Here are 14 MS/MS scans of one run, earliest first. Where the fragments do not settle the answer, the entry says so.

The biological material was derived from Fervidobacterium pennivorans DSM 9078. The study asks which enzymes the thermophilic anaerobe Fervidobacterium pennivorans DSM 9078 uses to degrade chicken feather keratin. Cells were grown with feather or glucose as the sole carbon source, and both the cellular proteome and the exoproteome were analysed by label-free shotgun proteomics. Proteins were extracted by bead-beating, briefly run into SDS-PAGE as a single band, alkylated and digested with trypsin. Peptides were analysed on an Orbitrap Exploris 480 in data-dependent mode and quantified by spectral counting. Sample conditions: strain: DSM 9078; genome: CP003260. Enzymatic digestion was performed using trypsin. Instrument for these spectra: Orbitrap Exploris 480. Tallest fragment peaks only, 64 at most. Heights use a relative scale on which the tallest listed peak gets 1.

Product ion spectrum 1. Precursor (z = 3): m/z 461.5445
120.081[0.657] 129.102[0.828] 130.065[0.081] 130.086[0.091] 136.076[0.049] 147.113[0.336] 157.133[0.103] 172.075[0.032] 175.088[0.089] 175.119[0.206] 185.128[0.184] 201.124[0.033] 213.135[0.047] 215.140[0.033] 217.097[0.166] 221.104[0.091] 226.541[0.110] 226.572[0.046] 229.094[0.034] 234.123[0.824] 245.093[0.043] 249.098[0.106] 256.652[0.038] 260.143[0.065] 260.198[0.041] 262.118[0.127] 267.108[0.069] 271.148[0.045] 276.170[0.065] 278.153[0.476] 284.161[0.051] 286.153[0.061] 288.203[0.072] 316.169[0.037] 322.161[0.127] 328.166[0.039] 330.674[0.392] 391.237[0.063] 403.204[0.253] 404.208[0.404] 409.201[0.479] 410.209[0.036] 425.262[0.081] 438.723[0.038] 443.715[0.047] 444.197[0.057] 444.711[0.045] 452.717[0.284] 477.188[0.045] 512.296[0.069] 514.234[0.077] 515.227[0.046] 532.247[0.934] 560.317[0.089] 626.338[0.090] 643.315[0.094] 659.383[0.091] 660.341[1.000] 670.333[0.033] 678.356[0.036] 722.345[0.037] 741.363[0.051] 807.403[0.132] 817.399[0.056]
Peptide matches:
1. EHNNFDNSHIR [90%]
Interpreted peaks: y1 +R (175.119), y2 +I (288.203), y3 +H (425.262), y3^2+ (213.135), y4 +S (512.296), y4^2+ (256.652), y5 +N (626.338), y6 +D (741.363), b2 +EH (267.108), b2-18 (249.098), b4-18 (477.188), imm. F (120.081)

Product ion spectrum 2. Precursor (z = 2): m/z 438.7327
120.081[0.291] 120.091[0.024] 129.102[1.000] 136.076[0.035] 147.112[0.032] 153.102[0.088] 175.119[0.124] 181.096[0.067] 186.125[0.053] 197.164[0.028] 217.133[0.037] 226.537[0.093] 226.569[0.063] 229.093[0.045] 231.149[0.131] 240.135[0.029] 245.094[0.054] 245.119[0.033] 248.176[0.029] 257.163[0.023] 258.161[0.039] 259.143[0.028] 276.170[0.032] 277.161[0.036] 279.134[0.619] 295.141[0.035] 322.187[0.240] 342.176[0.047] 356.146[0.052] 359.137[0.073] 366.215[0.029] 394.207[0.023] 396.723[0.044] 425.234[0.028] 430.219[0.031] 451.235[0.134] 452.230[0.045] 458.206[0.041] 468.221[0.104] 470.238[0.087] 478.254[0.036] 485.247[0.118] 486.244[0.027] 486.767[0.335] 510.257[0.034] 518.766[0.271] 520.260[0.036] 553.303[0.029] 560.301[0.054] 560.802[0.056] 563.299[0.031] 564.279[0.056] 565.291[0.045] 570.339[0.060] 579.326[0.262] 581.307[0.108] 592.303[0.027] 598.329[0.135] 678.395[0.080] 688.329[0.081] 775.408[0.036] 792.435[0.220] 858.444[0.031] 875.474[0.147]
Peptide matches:
1. KQNNLPY [85%]
Interpreted peaks: y2 +PY (279.134), b2 +KQ (257.163), b4 +NN (485.247), b5 +L (598.329), b2-17 (240.135), b4-17 (468.221), b5-17 (581.307), a5 (570.339), precursor-17^2+ (430.219), imm. Y (136.076)

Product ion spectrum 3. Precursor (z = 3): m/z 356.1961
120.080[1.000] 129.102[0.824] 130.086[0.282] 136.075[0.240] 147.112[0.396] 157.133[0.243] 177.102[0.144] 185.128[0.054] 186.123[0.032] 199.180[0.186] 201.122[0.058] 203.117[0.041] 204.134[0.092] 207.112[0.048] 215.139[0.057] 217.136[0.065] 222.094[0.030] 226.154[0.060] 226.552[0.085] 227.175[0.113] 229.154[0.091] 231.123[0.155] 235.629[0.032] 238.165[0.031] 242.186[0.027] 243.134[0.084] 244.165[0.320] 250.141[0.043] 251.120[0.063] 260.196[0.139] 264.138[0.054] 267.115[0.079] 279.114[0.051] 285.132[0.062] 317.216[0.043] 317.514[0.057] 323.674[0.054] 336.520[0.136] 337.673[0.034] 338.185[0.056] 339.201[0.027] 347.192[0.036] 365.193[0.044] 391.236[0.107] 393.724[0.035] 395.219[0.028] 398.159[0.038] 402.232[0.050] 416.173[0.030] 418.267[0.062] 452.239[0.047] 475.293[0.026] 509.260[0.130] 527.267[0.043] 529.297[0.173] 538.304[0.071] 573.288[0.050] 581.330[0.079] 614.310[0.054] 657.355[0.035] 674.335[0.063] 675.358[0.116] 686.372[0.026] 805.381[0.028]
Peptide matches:
1. GGFKHFMLK via the M+2 peak [99%]
Interpreted peaks: y1 +K (147.112), y2 +L (260.196), y3 +M (391.236), y4 +F (538.304), y5 +H (675.358), y5^2+ (338.185), y6^2+ +K (402.232), y7^3+ +F (317.514), y8^3+ +G (336.520), b5 (527.267), b5^2+ (264.138), b6 +F (674.335), b6^2+ (337.673), b7 +M (805.381), y1-18 (129.102), y1-17 (130.086), y2-18 (242.186), b5-18 (509.260), int HFM (416.173), imm. F (120.080)

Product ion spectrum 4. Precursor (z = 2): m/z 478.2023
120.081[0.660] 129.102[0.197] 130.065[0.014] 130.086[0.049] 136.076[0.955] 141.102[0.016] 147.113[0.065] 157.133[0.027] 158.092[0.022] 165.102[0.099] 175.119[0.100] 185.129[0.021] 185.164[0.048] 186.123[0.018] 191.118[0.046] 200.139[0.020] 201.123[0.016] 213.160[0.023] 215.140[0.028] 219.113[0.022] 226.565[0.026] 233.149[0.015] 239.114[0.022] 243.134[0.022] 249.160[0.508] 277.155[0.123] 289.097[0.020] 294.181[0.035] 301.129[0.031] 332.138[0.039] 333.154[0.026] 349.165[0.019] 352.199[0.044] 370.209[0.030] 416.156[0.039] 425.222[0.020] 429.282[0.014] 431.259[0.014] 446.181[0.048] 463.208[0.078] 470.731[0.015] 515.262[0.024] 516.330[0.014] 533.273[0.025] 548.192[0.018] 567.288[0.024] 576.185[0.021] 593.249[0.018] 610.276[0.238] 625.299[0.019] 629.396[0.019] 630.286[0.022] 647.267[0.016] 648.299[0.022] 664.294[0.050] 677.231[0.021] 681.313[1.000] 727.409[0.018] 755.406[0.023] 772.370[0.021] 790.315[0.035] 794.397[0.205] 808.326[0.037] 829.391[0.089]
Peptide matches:
1. FC[+57.0215]DYHTL [90%]
Interpreted peaks: y2 +TL (233.149), y3 +H (370.209), y4 +Y (533.273), y5 +D (648.299), y6 +C[+57.0215] (808.326), y2-18 (215.140), y3-18 (352.199), y4-18 (515.262), y5-18 (630.286), y6-18 (790.315), int DYH (416.156), int C[+57.0215]DYH (576.185), imm. F (120.081), imm. Y (136.076)

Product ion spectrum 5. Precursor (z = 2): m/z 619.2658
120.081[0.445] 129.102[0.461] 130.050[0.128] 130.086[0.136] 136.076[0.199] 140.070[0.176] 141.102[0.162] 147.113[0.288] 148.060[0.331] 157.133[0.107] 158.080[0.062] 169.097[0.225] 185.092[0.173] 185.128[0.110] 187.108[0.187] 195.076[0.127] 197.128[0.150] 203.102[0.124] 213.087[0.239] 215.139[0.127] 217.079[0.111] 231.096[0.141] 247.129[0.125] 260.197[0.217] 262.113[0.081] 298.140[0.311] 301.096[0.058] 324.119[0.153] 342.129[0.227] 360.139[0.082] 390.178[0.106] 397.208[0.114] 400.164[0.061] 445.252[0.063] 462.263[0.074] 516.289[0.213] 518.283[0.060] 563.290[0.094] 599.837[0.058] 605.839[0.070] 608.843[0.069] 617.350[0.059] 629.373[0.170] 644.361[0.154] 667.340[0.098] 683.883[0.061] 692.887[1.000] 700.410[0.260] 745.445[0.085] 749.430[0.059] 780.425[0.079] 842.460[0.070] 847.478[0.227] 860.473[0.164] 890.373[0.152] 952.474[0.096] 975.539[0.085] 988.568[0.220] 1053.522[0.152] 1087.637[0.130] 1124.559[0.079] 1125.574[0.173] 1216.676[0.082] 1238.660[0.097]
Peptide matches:
1. C[+57.0215]GTVLSDEEVE [60%]
Interpreted peaks: y1 +E (148.060), y2 +V (247.129), y1-18 (130.050), b3-18 (301.096), b4-18 (400.164)

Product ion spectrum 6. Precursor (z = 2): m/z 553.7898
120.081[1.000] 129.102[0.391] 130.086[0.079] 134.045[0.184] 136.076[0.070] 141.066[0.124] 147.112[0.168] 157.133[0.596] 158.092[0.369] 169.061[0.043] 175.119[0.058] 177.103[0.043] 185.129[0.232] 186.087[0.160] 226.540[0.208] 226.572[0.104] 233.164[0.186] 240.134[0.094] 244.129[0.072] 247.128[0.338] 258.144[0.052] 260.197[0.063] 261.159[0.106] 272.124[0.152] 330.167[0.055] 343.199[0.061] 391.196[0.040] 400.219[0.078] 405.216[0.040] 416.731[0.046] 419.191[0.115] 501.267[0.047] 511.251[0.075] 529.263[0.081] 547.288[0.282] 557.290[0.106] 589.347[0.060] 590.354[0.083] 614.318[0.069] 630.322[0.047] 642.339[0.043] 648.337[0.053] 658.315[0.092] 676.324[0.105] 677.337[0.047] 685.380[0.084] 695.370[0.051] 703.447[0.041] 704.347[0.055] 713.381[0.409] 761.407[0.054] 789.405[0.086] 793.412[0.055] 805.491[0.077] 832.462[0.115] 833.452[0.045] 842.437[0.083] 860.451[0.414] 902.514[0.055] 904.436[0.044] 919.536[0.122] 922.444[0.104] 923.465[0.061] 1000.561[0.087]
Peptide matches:
1. ALEKDGVFLD [50%]
2. AIEKDGVFLD [50%]
Interpreted peaks for the leading candidate: y1 +D (134.045), y2 +L (247.128), y7 (793.412), y8 +E (922.444), b2 +AL (185.129), b5 +EKD (557.290), b6 +G (614.318), b7 +V (713.381), b8 +F (860.451), y8-18 (904.436), b7-18 (695.370), b8-18 (842.437), a2 (157.133), int FL-28 (233.164), int EK-18 (240.134), int KD (244.129), int EK (258.144), int FL (261.159), int DGV (272.124), int KDGV (400.219), int DGVF (419.191), imm. F (120.081)

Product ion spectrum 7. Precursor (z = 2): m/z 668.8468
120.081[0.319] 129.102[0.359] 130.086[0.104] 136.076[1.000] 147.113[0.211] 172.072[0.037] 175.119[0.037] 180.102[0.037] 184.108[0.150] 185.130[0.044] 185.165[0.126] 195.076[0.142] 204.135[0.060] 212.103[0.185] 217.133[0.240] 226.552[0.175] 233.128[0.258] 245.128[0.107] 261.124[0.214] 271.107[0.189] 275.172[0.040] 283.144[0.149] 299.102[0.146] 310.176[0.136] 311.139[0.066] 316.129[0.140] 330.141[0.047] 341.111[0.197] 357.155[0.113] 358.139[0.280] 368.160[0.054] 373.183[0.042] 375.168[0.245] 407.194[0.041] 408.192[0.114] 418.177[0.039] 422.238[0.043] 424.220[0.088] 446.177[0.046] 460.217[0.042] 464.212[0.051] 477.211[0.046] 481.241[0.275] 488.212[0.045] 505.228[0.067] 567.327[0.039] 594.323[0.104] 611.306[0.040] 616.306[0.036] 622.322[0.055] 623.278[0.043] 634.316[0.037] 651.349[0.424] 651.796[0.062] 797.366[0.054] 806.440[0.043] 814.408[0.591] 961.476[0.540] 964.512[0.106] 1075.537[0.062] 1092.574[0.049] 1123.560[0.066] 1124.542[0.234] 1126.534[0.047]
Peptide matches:
1. PFQGTALAEFAGK [95%]
Interpreted peaks: y1 +K (147.113), y2 +G (204.135), y3 +A (275.172), y4 +F (422.238), y6 +AE (622.322), y8 +AL (806.440), y10 +GT (964.512), y11 +Q (1092.574), b2 +PF (245.128), b3 +Q (373.183), y1-18 (129.102), y1-17 (130.086), y11-17 (1075.537), a2 (217.133), imm. F (120.081)

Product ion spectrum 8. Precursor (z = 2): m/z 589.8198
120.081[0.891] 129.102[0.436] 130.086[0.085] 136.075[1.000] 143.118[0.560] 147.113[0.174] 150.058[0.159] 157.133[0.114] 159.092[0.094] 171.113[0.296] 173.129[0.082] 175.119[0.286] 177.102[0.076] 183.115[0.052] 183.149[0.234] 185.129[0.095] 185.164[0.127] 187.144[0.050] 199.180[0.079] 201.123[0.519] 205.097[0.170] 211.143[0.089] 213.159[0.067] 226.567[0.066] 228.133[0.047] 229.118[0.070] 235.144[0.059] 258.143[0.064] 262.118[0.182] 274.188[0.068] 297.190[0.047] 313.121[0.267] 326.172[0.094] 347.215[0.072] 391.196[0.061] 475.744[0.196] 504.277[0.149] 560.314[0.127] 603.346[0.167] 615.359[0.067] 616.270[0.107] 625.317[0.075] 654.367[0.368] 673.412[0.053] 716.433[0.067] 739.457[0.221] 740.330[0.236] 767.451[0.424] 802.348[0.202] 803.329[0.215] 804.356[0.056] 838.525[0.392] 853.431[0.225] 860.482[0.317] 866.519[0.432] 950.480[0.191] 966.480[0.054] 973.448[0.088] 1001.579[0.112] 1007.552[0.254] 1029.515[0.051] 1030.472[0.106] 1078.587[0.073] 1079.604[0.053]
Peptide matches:
1. RVNIGNIVYM [65%]
Interpreted peaks: y1 +M (150.058), y2 +Y (313.121), b6 (654.367), b7 +I (767.451), b8 +V (866.519), a7 (739.457), a8 (838.525), imm. Y (136.075)

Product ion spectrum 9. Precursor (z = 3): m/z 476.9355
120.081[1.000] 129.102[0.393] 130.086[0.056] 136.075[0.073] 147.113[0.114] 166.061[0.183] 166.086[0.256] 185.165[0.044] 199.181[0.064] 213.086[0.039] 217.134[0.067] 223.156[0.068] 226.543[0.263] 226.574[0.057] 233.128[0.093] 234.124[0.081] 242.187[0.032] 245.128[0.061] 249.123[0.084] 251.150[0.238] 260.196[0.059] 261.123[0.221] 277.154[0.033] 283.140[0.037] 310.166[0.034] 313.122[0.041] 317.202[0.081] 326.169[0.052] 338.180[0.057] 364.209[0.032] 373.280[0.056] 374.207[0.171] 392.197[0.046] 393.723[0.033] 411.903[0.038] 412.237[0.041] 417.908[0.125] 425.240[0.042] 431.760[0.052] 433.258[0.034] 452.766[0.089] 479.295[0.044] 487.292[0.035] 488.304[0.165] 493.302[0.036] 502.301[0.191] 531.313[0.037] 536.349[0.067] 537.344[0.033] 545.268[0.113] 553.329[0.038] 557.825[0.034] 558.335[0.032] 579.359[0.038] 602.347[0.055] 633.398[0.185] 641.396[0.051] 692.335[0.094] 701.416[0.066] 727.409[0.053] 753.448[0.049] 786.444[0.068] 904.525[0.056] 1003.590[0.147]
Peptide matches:
1. IHSLKPDLVIM[+15.9949]F [99%]
Interpreted peaks: y1 +F (166.086), y2 +M[+15.9949] (313.122), b2 +IH (251.150), b3 +S (338.180), b5 +LK (579.359), b8 +PDL (904.525), b8^2+ (452.766), b9 +V (1003.590), b9^2+ (502.301), y2-64 (249.123), y7-64 (786.444), b4-18 (433.258), b4-18^2+ (217.134), a2 (223.156), int PDL (326.169), int PDLV (425.240), imm. F (120.081)

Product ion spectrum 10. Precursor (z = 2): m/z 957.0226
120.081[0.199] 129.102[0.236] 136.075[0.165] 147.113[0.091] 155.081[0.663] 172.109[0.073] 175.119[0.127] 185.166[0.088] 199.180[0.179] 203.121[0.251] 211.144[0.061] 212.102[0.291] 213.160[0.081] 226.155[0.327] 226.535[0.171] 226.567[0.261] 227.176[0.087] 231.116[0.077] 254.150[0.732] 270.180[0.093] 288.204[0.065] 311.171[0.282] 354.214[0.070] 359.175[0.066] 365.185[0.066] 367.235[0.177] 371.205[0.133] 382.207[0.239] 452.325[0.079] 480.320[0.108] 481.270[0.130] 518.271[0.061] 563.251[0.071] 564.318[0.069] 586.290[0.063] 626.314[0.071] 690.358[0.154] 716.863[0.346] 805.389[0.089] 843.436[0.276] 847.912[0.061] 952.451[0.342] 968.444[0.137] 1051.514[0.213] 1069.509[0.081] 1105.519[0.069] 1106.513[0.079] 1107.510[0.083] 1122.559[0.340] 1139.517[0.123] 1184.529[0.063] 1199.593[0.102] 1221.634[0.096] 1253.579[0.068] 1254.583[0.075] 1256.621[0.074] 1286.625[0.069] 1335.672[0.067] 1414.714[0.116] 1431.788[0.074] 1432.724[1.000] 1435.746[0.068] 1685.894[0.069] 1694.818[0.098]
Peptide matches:
1. LLPGVPNVAVFDTAFHSK via the M+1 peak [99%]
Interpreted peaks: y1 +K (147.113), y3 +HS (371.205), y4 +F (518.271), y6 +TA (690.358), y7 +D (805.389), y8 +F (952.451), y9 +V (1051.514), y10 +A (1122.559), y11 +V (1221.634), y12 +N (1335.672), y13 +P (1432.724), y13^2+ (716.863), y16 +PGV (1685.894), y16^2+ (843.436), b2 +LL (227.176), b5 +PGV (480.320), y1-18 (129.102), y10-17 (1105.519), y13-18 (1414.714), a2 (199.180), a5 (452.325), int PGV (254.150), int VAV (270.180), int VPN (311.171), int LPGV (367.235), int PNVA (382.207), int PGVPNV (564.318), imm. F (120.081), y10-17 iso1 (1106.513), y10-17 iso2 (1107.510)

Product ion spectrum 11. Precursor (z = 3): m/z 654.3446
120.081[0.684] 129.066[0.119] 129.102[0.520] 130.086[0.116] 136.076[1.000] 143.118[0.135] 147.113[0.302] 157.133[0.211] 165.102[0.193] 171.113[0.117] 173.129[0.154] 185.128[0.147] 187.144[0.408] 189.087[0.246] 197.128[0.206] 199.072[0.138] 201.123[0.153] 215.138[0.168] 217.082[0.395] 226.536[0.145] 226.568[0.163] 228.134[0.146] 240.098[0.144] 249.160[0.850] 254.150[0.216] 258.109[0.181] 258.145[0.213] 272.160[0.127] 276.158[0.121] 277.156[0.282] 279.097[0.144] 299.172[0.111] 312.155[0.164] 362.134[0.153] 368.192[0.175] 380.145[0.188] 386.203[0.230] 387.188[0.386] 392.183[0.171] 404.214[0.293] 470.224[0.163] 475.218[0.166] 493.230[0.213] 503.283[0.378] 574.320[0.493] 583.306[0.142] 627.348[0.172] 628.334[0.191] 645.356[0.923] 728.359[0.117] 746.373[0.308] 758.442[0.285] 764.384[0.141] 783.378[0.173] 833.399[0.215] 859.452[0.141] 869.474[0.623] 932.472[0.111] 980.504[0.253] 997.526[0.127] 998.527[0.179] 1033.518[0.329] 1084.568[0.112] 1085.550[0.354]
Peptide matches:
1. IYDTLGTLSE[-18.0106]QIAAVQEK [50%]
2. IYDTLGT[-18.0106]LSEQIAAVQEK [20%]
3. IYDTLGTLS[-18.0106]EQIAAVQEK [15%]
Interpreted peaks for the leading candidate: y1 +K (147.113), y2 +E (276.158), y3 +Q (404.214), y4 +V (503.283), y5 +A (574.320), y6 +A (645.356), y7 +I (758.442), y9 +E[-18.0106]Q (997.526), y10 +S (1084.568), b2 +IY (277.156), b3 +D (392.183), b4 +T (493.230), b7 +LGT (764.384), y1-18 (129.102), y1-17 (130.086), y2-18 (258.145), y3-18 (386.203), y3-17 (387.188), y6-18 (627.348), y6-17 (628.334), y8-17 (869.474), y9-17 (980.504), b4-18 (475.218), b7-18 (746.373), b8-18 (859.452), a2 (249.160), int LG-28 (143.118), int IA-28 (157.133), int LG (171.113), int LS-28 (173.129), int IA (185.128), int TL-28 (187.144), int DT-28 (189.087), int TL-18 (197.128), int SE[-18.0106] (199.072), int LS (201.123), int TL (215.138), int DT (217.082), int VQ (228.134), int E[-18.0106]Q (240.098), int TLG-18 (254.150), int QE (258.109), int TLG (272.160), int YD (279.097), int AVQ (299.172), int LSE[-18.0106] (312.155), int YDT-18 (362.134), int YDT (380.145), imm. Y (136.076)

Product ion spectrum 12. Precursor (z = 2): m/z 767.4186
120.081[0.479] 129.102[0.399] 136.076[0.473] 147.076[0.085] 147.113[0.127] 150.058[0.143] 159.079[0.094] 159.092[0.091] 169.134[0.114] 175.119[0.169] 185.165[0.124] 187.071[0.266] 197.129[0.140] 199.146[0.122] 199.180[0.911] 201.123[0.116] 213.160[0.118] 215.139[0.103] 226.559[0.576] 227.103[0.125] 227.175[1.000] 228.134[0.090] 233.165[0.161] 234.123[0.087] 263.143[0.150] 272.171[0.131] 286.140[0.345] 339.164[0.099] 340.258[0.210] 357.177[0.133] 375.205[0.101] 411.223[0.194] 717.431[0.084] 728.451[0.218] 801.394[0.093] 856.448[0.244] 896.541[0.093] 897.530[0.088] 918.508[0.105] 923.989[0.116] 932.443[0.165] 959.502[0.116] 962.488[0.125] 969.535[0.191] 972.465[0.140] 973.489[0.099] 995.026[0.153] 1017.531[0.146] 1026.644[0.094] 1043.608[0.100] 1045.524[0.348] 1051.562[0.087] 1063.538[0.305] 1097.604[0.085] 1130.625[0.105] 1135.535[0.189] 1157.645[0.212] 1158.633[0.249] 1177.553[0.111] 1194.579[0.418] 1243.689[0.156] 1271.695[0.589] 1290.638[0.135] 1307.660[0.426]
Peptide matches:
1. LLLMTRPAFGGNLM [99%]
Interpreted peaks: y1 +M (150.058), y2 +L (263.143), y9 (962.488), y10 +T (1063.538), y11 +M (1194.579), y12 +L (1307.660), b2 +LL (227.175), b3 +L (340.258), b6 +MTR (728.451), b8 +PA (896.541), b9 +F (1043.608), b11 +GG (1157.645), b12 +N (1271.695), y10-18 (1045.524), y11-17 (1177.553), y12-17 (1290.638), a2 (199.180), int NL (228.134), imm. F (120.081)

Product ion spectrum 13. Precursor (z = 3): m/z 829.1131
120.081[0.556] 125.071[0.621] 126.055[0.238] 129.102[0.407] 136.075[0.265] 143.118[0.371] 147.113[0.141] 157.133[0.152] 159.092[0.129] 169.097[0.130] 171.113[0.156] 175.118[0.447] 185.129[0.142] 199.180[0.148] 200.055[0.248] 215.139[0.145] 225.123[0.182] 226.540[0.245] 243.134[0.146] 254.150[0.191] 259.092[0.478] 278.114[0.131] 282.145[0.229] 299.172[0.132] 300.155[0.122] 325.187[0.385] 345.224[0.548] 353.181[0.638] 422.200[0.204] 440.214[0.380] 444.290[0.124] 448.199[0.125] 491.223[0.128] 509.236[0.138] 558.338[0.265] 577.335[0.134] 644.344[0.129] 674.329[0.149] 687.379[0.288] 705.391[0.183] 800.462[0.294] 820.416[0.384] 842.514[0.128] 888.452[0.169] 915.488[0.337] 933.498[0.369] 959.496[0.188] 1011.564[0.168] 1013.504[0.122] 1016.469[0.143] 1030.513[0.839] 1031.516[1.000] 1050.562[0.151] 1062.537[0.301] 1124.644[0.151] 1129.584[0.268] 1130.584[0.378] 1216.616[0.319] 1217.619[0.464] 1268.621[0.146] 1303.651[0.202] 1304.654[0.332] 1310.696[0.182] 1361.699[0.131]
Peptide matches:
1. LAQ[+0.9840]TNLRNVIGELELDQTLTSR [45%]
2. LAQTNLRN[+0.9840]VIGELELDQTLTSR [25%]
3. LAQTN[+0.9840]LRNVIGELELDQTLTSR [25%]
Interpreted peaks for the leading candidate: y1 +R (175.118), y5 (577.335), y6 +Q (705.391), y7 +D (820.416), y8 +L (933.498), y9 +E (1062.537), y11 +EL (1304.654), y12 +G (1361.699), b2 +LA (185.129), b9 (1011.564), b10 +I (1124.644), b12 +GE (1310.696), y6-18 (687.379), y8-18 (915.488), a2 (157.133), int IGE-18 (282.145), int IGE (300.155)

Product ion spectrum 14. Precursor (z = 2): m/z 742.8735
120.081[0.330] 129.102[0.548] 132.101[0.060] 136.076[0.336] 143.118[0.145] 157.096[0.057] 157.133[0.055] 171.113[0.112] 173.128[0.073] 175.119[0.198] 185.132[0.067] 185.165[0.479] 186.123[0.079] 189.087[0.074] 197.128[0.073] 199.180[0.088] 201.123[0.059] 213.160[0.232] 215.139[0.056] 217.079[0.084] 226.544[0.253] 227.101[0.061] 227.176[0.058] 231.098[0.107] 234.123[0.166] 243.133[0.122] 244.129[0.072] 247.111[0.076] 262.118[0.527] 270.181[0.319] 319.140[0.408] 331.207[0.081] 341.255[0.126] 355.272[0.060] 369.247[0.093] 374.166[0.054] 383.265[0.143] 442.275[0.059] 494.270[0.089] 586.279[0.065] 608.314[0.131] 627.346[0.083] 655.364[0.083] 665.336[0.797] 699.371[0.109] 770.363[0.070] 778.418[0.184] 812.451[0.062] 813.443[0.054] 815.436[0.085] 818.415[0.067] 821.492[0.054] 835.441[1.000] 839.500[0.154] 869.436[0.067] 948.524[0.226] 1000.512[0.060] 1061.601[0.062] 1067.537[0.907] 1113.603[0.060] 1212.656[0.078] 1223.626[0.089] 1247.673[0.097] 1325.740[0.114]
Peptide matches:
1. NFGVPTVFVSMMR [99%]
Interpreted peaks: y1 +R (175.119), y6 (770.363), y7 +V (869.436), y9 +PT (1067.537), y11 +GV (1223.626), b2 +NF (262.118), b3 +G (319.140), a2 (234.123), imm. F (120.081)